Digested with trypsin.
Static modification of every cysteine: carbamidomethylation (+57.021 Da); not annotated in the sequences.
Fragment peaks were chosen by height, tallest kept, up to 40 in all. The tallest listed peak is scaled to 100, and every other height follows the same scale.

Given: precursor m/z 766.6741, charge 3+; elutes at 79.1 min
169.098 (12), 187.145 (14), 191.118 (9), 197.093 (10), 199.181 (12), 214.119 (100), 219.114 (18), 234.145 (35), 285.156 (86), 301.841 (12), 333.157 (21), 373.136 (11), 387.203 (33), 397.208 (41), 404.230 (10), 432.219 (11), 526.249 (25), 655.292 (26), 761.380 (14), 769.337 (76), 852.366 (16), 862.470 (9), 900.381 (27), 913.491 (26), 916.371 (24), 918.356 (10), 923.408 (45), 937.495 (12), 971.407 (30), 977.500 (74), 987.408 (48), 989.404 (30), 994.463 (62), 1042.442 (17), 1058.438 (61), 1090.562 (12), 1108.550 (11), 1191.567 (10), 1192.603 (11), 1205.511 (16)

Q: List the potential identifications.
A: VNAFLTDMSNFAAM(ox)NEEYSK, 0.99

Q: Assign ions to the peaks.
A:
214.119,b2
285.156,b3
769.337,y6
1058.438,y9
987.408,y8
923.408,y8-CH4SO
397.208,y3
234.145,y2
655.292,y5
526.249,y4
916.371,y7
333.157,internal NAF
219.114,internal AF
1205.511,y10
761.380,b7
373.136,internal NEE
432.219,b4
197.093,b2-NH3
404.230,a4
191.118,internal AF-CO

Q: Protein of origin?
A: Uncharacterized protein (SMACR_08484, A0A8S9A3U1), residues 113 to 132.